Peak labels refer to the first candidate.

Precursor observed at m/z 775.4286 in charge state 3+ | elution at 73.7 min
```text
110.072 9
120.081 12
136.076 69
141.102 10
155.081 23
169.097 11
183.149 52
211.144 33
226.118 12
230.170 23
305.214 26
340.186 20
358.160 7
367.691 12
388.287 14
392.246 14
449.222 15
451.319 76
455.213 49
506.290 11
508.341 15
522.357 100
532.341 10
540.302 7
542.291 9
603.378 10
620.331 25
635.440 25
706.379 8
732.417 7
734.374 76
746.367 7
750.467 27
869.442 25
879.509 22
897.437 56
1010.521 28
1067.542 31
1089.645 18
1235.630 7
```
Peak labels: y2+ 522.357, y1+ 451.319, b4+ 734.374, Imm-Y 136.076, b5+ 897.437, PL-CO internal 183.149, PLED internal 455.213, PL internal 211.144, b7+ 1067.542, b6+ 1010.521, y4+ 750.467, intact tag 305.214, b3+ 620.331, a5+ 869.442, y3+ 635.440, GP internal 155.081, y5+ 879.509, PLE internal 340.186, y7+ 1089.645, b1+ 392.246, GPA internal 226.118, PA internal 169.097, b2+ 506.290, PA-CO internal 141.102, a4+ 706.379, LED internal 358.160, b9+ 1235.630
Peptide: (tmtpro)-SNNNYLGPAPLEDIAK(tmtpro)
Estimated confidence: near certain
Modifications: a TMTpro tag on the N-terminus and a TMTpro tag on K16
Chemical formula: C91[13C]14H168N22[15N]4O32
Theoretical neutral mass: 2323.2669 Da
Precursor error: -1.3 ppm
Bond coverage: 13 of 15
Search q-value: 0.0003
Precursor neutral mass: 2323.264 Da
Order not fixed by the main ion series: P8-A9, P10-L11

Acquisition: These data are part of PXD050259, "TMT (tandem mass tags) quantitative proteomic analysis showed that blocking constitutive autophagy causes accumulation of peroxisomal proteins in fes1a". The sample was obtained from Arabidopsis thaliana. Digestion was done with trypsin. Instrument: Q Exactive HF, HCD.